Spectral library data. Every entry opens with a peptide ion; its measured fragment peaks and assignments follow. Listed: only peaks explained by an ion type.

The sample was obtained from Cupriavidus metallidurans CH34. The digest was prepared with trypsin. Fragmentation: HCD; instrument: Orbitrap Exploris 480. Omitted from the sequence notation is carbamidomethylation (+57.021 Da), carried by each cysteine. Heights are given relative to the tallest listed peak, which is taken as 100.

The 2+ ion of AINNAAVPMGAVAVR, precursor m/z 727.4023
157.134 11 a2
171.112 5 internal-AV
175.119 19 y1
185.127 7 b2
229.094 12 internal-NN
260.105 6 internal-MGA
299.171 7 b3
300.131 12 internal-NNA
371.166 10 internal-NNAA
396.186 5 b4-17
484.251 9 b5
800.444 100 y8
970.551 34 y10
1041.589 11 y11
Chance of being right: 0.99